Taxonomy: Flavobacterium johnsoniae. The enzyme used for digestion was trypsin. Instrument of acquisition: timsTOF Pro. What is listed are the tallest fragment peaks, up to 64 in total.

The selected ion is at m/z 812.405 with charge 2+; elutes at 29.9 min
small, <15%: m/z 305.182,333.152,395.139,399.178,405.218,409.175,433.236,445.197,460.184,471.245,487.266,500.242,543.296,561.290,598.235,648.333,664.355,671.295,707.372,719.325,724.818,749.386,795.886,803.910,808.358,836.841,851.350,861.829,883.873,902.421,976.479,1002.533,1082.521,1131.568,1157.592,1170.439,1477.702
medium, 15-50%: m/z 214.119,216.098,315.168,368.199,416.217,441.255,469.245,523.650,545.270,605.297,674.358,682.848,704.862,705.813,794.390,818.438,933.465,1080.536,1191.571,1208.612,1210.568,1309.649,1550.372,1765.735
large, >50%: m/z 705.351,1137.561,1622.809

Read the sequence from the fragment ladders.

Precursor m/z 812.405, charge 2+, neutral mass 1622.795 Da.

Take water plus a proton (19.018) as the start and read the y series from the C-terminus:
y? 305.182: +286.164 = a gap that this step does not resolve
y? 433.236: +128.054 = Q
y? 648.333: +215.097 = a gap that may be N + T, or Q + S (this step gives no order)
y? 705.351: +57.018 = G
y? 818.438: +113.087 = L/I
y? 933.465: +115.027 = D
y? 1080.536: +147.071 = F
y? 1137.561: +57.025 = G
y? 1208.612: +71.051 = A
y? 1309.649: +101.037 = T
From the final y ion to the full peptide (MH+): 314.15 = a gap that may be Q + W (this step gives no order)

Take a proton (1.007) as the start and read the b series from the N-terminus:
b2 216.098: +215.091 = a gap that may be N + T, or Q + S (this step gives no order)
b3 315.168: +99.070 = V
b4 416.217: +101.049 = T
b? 976.479: +560.262 = a gap that this step does not resolve
b? 1191.571: +215.092 = a gap that may be N + T, or Q + S (this step gives no order)
b? 1477.702: +286.131 = a gap that this step does not resolve
Between the last b ion and the whole peptide (MH+ - H2O): 128.09 = K

Across the two ladders, b 1477.702 to the complement of y 305.182: 158.07 = a gap that may be A + S, or G + T (this step gives no order)

Combined: [215.091 Da]VTAGFDLG[215.092 Da]Q[158.07 Da]K. These steps give only the mass of each gap. Read L as L or I.

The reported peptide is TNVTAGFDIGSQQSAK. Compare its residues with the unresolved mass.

TN weighs 215.091, for the gap of 215.091.
SQ weighs 215.091, for the gap of 215.092.
SA weighs 158.069, for the gap of 158.07.
The whole peptide comes to 1622.790 Da, against 1622.795 measured.

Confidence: confident, 99%
Labelled peaks:
y_7	705.35
y_11	1137.56
b_5-H2O	469.25
y_13	1309.65
y_9	933.47
y_8	818.44
b_12	1191.57
b_2	216.10
b_3	315.17
y_10	1080.54
y_12	1208.61
y_14++	704.86
b_4	416.22
int. NV	214.12
y_6	648.33
y_4	433.24
y_3	305.18
y_5-H2O	543.30
b_15	1477.70
b_9-NH3	902.42
b_10	976.48